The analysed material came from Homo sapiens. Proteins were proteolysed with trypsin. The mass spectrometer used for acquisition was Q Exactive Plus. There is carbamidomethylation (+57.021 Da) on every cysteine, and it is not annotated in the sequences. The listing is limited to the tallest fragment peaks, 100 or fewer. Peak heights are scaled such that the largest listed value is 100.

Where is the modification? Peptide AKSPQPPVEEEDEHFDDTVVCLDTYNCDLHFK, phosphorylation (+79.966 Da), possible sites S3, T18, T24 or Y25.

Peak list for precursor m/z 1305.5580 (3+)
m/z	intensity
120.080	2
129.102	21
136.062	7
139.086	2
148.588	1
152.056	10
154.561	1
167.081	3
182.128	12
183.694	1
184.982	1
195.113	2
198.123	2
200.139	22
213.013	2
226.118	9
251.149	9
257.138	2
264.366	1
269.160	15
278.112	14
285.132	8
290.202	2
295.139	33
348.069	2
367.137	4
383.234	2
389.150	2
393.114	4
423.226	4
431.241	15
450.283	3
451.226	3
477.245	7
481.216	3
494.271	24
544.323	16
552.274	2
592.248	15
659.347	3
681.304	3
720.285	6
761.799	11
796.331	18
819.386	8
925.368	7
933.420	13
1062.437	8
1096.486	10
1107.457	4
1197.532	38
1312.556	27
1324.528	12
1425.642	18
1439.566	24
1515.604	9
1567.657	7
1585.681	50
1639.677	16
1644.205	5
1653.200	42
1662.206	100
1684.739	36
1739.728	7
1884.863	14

S3 is the site: AKS[Phospho]PQPPVEEEDEHFDDTVVCLDTYNCDLHFK. The site that agrees with b5 at 592.248, y27^2 at 1662.206 and y15 at 1884.863 is S3 and not T18. Fits S3, not T24: y9 at 1197.532, y12 at 1585.681 and y27^2 at 1662.206. When tested against y9 at 1197.532, y12 at 1585.681 and y27^2 at 1662.206, the placement at S3 holds and the placement at Y25 does not.

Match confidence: confident, 99%
Ion assignments: F immonium at 120.080; y1-H2O at 129.102; b2-H2O at 182.128; int PP at 195.113; int PQ-CO at 198.123; b2 at 200.139; int PQ at 226.118; int LH at 251.149; int HF-CO at 257.138; b3-H3PO4 at 269.160; int YN at 278.112; int HF at 285.132; b3 at 367.137; int CLD at 389.150; int S[Phospho]PQ at 393.114; int PPVE at 423.226; y3 at 431.241; b5-H3PO4 at 494.271; y4 at 544.323; b5 at 592.248; y5 at 659.347; int PPVEEE at 681.304; y6 at 819.386; y7 at 933.420; y8 at 1096.486; b19-NH3^2 at 1107.457; y9 at 1197.532; y10 at 1312.556; y11 at 1425.642; y24^2 at 1515.604; y12-H2O at 1567.657; y12 at 1585.681; y27-H2O^2 at 1653.200; y27^2 at 1662.206; y13 at 1684.739; y15 at 1884.863